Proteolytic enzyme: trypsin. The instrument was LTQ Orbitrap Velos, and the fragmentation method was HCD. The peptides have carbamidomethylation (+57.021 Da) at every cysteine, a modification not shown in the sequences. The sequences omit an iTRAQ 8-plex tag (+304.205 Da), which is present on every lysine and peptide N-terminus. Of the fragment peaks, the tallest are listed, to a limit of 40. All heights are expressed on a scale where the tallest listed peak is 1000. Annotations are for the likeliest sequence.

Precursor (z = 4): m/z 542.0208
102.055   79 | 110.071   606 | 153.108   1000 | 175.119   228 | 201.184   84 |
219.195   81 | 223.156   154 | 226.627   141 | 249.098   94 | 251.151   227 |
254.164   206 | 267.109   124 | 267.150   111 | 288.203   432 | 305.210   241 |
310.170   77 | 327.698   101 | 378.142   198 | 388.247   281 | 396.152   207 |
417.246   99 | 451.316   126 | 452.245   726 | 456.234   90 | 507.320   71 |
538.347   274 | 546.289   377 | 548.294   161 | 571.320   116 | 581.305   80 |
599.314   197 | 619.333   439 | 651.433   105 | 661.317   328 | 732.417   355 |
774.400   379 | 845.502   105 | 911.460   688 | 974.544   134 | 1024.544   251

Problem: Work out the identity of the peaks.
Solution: 175.119 [y1] | 288.203 [y2] | 417.246 [y3] | 546.289 [y4] | 661.317 [y5] | 774.400 [y6] | 911.460 [y7] | 456.234 [y7++] | 1024.544 [y8] | 581.305 [y9++] | 452.245 [b1] | 599.314 [b2] | 571.320 [a2] | 223.156 [HL-CO internal] | 249.098 [EH-H2O internal] | 251.151 [HL internal] | 267.109 [EH internal] | 378.142 [EEH-H2O internal] | 396.152 [EEH internal] | 102.055 [immonium E] | 110.071 [immonium H] | 305.210 [tag ion]

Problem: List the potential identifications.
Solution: {"M[+15.9949]FFEEHLHLDEEIR": 0.99}
Probable second peptide in the scan: ENALLELSK/3 at m/z 542.33, with 451.316 [y1] | 538.347 [y2] | 548.294 [b2] | 619.333 [b3] | 651.433 [y3] | 732.417 [b4] | 845.502 [b5] | 974.544 [b6]